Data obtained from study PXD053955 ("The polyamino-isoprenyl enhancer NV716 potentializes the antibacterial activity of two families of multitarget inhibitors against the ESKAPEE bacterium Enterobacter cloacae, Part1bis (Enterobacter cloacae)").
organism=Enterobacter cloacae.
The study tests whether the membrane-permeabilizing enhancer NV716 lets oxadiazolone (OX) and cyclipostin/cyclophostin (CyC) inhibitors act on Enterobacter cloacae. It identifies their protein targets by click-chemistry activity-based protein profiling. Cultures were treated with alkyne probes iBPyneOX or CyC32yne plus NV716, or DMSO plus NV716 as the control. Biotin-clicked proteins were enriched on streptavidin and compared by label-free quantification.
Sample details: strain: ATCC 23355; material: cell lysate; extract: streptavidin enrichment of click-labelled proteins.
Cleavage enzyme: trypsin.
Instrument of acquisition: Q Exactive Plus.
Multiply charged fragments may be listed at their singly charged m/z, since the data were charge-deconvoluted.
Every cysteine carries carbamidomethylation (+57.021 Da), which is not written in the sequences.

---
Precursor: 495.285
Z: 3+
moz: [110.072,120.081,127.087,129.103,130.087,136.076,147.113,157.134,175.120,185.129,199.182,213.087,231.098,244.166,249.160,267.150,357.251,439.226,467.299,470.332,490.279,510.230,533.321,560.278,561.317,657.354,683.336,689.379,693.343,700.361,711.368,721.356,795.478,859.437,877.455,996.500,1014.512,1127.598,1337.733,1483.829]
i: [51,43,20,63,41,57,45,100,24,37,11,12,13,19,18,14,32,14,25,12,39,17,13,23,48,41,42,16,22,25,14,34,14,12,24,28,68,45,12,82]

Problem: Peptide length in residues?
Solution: 13 amino acid residues.

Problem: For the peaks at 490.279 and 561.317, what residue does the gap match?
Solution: Subtraction gives 71.038, which matches the residue mass of alanine (A) (71.037).

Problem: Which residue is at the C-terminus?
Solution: Lysine, symbol K.

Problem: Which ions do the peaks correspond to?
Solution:
ion	m/z
y1	147.113
y3	357.251
y4	470.332
y7	795.478
b4	490.279
b5	561.317
b6	689.379
b8	877.455
b8^2+	439.226
b9	1014.512
b10	1127.598
b12	1337.733
y1-H2O	129.103
y1-NH3	130.087
b8-H2O	859.437
b9-H2O	996.500
a5	533.321
immonium H	110.072
immonium Y	136.076

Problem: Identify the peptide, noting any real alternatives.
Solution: RVYAAQSTHLPLK
Estimated confidence: confident

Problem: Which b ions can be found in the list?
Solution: b4, b5, b6, b8, b9, b10 and b12.

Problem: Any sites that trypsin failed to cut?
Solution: 1 missed: after R1.

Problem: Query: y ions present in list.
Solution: y1, y3, y4 and y7.

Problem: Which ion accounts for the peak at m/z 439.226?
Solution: mz=439.226; ion=b8^2+; description=the first 8 residues (RVYAAQST), charge 2+